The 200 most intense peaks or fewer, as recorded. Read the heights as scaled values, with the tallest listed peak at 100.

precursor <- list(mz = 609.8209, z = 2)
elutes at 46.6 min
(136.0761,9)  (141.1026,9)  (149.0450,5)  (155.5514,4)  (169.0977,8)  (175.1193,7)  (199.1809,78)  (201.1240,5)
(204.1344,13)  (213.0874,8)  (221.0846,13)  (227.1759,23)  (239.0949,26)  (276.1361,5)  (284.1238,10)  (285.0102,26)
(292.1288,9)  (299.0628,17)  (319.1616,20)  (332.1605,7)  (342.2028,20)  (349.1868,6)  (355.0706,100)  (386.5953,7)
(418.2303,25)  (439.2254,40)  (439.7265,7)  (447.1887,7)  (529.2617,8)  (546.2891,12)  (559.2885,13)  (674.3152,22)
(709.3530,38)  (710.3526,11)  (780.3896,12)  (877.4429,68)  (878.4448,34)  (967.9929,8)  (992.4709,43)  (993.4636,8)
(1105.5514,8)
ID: ILDPAYQVDK(cam) (0.70) / ILDPAYQVD(cam)K (0.05) / something unlisted (0.25)
The doubt is over which residue is modified.
Observed mass: 1217.627 Da
Identified fragments under the best match: 136.0761 (imm Y), 141.1026 (int. PA-CO), 169.0977 (int. PA), 199.1809 (a2), 204.1344 (y1), 213.0874 (int. DP), 227.1759 (b2), 284.1238 (int. DPA), 292.1288 (int. YQ), 319.1616 (y2), 332.1605 (int. PAY), 342.2028 (b3), 418.2303 (y3), 439.2254 (y7(2+)), 439.7265 (y7(2+) iso1), 447.1887 (int. DPAY), 529.2617 (y4-NH3), 546.2891 (y4), 559.2885 (int. PAYQV), 674.3152 (int. PAYQVD), 709.3530 (y5), 710.3526 (y5 iso1), 780.3896 (y6), 877.4429 (y7), 878.4448 (y7 iso1), 992.4709 (y8), 1105.5514 (y9)

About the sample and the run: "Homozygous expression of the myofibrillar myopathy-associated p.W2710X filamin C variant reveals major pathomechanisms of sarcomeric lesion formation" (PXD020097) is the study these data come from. Sample from Mus musculus. Recorded for this sample: material: soleus muscle fiber sarcoplasm, laser-microdissected; extract: tryptic digest. Protease used: trypsin. Source instrument: Q Exactive.